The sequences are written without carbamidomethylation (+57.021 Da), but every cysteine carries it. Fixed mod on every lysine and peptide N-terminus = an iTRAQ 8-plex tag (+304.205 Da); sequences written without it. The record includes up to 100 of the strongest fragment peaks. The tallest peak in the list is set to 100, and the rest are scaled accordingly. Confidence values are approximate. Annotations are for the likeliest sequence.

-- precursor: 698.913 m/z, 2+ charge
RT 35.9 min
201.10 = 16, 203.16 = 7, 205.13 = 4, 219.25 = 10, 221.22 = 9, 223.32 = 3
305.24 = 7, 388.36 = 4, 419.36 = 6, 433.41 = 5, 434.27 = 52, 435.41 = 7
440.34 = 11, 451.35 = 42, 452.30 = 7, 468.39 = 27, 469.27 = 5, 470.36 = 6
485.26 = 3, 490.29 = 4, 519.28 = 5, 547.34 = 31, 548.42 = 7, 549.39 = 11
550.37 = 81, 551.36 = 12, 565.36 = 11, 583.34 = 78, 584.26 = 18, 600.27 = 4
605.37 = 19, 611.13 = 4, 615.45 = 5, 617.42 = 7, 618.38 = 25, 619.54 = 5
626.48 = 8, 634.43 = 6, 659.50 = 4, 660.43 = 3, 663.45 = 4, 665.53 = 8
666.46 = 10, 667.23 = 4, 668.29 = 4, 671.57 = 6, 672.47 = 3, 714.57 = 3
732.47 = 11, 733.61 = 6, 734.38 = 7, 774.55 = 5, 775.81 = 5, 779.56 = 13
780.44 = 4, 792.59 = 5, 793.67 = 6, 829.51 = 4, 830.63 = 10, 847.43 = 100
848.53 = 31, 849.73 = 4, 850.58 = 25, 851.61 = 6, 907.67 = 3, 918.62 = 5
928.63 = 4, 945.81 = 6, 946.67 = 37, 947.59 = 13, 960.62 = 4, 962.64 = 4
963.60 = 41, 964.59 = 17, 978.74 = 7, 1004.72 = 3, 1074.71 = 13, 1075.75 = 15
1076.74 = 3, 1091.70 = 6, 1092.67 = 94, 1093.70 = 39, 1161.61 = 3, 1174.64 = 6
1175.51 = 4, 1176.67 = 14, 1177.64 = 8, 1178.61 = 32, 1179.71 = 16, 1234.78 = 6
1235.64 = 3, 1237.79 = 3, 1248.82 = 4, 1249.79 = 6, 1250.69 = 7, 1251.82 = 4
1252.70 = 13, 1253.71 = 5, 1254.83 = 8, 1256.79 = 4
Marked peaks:
* 451.35 = y1
* 550.37 = y2
* 665.53 = y3
* 779.56 = y4
* 850.58 = y5
* 963.60 = y6
* 434.27 = b1
* 547.34 = b2
* 618.38 = b3
* 732.47 = b4
* 847.43 = b5
* 946.67 = b6
* 433.41 = y1-H2O
* 829.51 = b5-H2O
* 519.28 = a2
* 435.41 = b1 M+1
* 452.30 = y1 M+1
* 548.42 = b2 M+1
* 551.36 = y2 M+1
* 619.54 = b3 M+1
* 733.61 = b4 M+1
* 780.44 = y4 M+1
* 848.53 = b5 M+1
* 851.61 = y5 M+1
* 947.59 = b6 M+1
* 964.59 = y6 M+1
Putative peptide: ELANDVK
Probability: 99%
Molecular formula: C47[13C]14H105N15[15N]2O19
Bonds covered: 6 of 6
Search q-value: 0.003
Protein match: Sulfhydryl oxidase 1 (Qsox1, Q6IUU3)
Precursor neutral mass: 1395.811 Da
Residues whose order the peaks leave open: none

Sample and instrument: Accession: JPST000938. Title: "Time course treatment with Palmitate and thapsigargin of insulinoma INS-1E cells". The sample analysed here came from Rattus rattus. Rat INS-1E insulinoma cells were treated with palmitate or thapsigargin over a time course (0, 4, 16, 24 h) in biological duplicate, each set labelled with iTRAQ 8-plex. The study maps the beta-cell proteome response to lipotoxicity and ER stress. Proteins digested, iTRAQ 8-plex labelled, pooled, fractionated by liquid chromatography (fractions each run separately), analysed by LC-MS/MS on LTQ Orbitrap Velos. The sample: material: INS-1E insulinoma cells; strain: INS-1E. Proteolysis: trypsin. Peptides were fragmented with CID and the spectra were recorded on LTQ Orbitrap Velos. Low-resolution MS/MS; allow 0.5 m/z on fragment masses.